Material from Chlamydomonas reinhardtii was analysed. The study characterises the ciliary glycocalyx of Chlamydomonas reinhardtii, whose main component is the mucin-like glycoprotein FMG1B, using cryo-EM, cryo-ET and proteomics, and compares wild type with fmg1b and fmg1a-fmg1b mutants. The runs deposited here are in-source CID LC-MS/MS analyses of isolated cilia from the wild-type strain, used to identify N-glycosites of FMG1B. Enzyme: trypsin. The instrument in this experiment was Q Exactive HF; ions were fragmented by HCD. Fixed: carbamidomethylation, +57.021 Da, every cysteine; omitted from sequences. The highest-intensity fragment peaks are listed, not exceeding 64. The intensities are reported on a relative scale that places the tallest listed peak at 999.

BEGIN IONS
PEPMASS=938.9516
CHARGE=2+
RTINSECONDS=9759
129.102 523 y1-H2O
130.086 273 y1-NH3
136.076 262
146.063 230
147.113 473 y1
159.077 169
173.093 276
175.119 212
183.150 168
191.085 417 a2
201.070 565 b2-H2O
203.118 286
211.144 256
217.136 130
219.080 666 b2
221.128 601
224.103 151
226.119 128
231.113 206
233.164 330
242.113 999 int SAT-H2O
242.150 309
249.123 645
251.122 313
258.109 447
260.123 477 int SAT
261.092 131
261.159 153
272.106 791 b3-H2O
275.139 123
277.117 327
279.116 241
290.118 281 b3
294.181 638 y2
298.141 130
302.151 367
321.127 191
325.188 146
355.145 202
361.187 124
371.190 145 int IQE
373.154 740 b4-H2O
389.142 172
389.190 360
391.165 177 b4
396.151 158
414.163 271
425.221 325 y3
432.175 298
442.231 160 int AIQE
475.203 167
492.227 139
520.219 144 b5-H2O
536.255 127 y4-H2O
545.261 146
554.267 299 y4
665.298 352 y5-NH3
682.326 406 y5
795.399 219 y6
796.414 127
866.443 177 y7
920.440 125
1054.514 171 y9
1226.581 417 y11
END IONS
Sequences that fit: {"MSATFIGN(deam)STAIQEMFK": "probable, 95%"}
Formula: C82H129N19O27S2
Theoretical neutral mass: 1875.8747 Da
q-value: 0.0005
Precursor neutral mass: 1875.889 Da